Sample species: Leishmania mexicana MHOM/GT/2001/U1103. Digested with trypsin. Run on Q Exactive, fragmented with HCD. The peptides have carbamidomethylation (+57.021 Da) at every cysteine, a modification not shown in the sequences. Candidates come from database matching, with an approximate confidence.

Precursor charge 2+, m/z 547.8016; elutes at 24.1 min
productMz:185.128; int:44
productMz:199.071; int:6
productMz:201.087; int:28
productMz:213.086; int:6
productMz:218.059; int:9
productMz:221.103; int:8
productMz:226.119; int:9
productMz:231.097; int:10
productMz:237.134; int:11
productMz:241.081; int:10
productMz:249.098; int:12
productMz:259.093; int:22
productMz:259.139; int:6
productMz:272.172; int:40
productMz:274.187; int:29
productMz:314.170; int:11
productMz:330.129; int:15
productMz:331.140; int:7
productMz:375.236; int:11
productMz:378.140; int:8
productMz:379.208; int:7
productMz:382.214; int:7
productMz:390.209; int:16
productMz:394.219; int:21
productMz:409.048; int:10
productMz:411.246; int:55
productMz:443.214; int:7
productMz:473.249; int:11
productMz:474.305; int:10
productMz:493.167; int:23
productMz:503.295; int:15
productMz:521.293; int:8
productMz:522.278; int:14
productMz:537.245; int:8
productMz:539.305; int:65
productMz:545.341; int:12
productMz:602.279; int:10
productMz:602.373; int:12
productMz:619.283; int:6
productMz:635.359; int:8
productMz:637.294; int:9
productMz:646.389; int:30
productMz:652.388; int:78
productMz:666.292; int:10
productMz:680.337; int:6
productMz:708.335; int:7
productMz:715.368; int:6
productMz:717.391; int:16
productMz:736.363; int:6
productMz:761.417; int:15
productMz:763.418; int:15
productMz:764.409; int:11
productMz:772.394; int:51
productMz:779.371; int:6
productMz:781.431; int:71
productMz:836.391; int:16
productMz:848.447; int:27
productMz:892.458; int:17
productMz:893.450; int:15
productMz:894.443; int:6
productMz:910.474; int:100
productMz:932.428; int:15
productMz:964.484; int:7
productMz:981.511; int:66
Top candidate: LAEELQHVR
Confidence: secure, 99%
Also possible: none
Modified residues: none; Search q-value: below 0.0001; From protein: Flagellar attachment zone protein (LMXM_33_0680, E9B4N7)
Ion assignments:
185.128 b2
201.087 internal AE
231.097 internal EE-CO
237.134 internal HV
241.081 internal EE-H2O
259.093 internal EE
274.187 y2
314.170 b3
330.129 internal AEE
379.208 internal LQH
382.214 y6-H2O^2
394.219 y3-NH3
411.246 y3
443.214 b4
521.293 y4-H2O
522.278 y4-NH3
539.305 y4
635.359 y5-NH3
652.388 y5
763.418 y6-H2O
764.409 y6-NH3
781.431 y6
892.458 y7-H2O
893.450 y7-NH3
910.474 y7
964.484 y8-NH3
981.511 y8